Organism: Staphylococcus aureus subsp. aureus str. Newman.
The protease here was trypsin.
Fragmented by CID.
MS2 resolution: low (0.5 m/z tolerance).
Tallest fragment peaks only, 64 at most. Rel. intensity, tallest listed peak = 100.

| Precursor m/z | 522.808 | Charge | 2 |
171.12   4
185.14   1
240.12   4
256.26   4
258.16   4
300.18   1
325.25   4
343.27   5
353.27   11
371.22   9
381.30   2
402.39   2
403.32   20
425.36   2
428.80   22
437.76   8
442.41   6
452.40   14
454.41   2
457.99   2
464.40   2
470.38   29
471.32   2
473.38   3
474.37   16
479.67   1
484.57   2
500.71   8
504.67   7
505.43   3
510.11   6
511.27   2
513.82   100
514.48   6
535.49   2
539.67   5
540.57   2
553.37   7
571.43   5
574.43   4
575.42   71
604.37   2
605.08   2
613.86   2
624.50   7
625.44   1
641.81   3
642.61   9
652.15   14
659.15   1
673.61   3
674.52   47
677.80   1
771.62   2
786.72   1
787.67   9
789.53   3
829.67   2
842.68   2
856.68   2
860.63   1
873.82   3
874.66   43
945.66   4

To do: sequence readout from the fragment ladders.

Neutral precursor mass: 1043.601 Da, from m/z 522.808 at charge 2+.

For the y series, read from the C-terminus and start from water plus a proton (19.018):
y ion 256.26: +237.24 = unidentified residues
y ion 403.32: +147.06 = F
y ion 474.37: +71.05 = A
y ion 575.42: +101.05 = T
y ion 674.52: +99.10 = V
y ion 787.67: +113.15 = L/I
y ion 874.66: +86.99 = S
y ion 945.66: +71.00 = A
From the last y ion to the intact peptide (MH+): 98.95 = V

The b series goes from the N-terminus, and its starting value is a proton (1.007):
b2 171.12: +170.11 = a gap that may be A + V, or G + L/I (this step gives no order)
b3 258.16: +87.04 = S
b4 371.22: +113.06 = L/I
b5 470.38: +99.16 = V
b6 571.43: +101.05 = T
b7 642.61: +71.18 = A
b8 789.53: +146.92 = F
From: last b ion; to: whole peptide (MH+ - H2O); difference: 237.07 = unidentified residues

So far the sequence reads VASLVTAF[237.24 Da], with masses in place of the unread parts. Each L may be isoleucine.

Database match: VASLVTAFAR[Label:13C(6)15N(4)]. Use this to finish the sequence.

AR[Label:13C(6)15N(4)] accounts for the 237.24 gap (calc. 237.146).
Its calculated mass is 1043.600 Da, and the precursor gives 1043.601.

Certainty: 99%
Peak labels:
171.12  b(2)
256.26  y(2)
258.16  b(3)
343.27  a(4)
353.27  b(4)-H2O
371.22  b(4)
403.32  y(3)
428.80  y(8)-H2O++
442.41  a(5)
452.40  b(5)-H2O
470.38  b(5)
471.32  b(5) M+1
473.38  y(9)++
474.37  y(4)
513.82  p-H2O++
553.37  b(6)-H2O
571.43  b(6)
575.42  y(5)
624.50  b(7)-H2O
625.44  b(7)-H2O M+1
642.61  b(7)
674.52  y(6)
771.62  b(8)-H2O
787.67  y(7)
789.53  b(8)
856.68  y(8)-H2O
874.66  y(8)
945.66  y(9)